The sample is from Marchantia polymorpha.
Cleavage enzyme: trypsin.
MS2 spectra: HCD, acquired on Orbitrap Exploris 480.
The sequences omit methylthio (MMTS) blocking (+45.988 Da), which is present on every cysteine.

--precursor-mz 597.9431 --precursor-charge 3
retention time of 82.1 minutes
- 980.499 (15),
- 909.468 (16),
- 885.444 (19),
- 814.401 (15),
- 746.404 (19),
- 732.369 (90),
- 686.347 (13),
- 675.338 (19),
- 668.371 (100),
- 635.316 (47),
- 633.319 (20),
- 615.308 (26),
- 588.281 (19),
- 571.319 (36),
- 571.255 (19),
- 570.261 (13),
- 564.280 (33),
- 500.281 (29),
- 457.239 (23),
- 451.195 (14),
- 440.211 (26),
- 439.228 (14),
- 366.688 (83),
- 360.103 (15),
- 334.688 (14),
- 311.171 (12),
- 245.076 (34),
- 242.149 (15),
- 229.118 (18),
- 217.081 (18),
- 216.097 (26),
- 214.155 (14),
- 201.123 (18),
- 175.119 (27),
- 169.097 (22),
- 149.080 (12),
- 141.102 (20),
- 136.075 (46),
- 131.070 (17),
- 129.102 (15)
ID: QLSQMLDEDPALM[Oxidation]ER
ID confidence: 99%
Could also be: none close
PTMs: oxidation on M13
Share of listed intensity explained: 75%
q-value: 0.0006
Precursor neutral mass: 1790.807 Da
Matched peaks: 141.102 internal PA-CO, 169.097 internal PA, 175.119 y1+, 201.123 internal LS, 214.155 a2+, 216.097 internal SQ, 217.081 internal DE-CO, 229.118 internal LD, 242.149 b2+, 245.076 internal DE, 311.171 b3-H2O+, 334.688 y6-CH4SO++, 360.103 internal DED, 366.688 y6++, 439.228 b4-H2O+, 440.211 b4-NH3+, 451.195 y3+, 457.239 b4+, 500.281 y4-CH4SO+, 564.280 y4+, 571.255 b5-NH3+, 571.319 y5-CH4SO+, 588.281 b5+, 635.316 y5+, 668.371 y6-CH4SO+, 732.369 y6+
Probable co-eluting peptide: RVETEAQAYLESEIR, charge 3, m/z 598.64; its peaks: 615.308 b5+, 633.319 y5+, 686.347 b6+, 746.404 y6+, 814.401 b7+, 885.444 b8+, 909.468 y7+, 980.499 y8+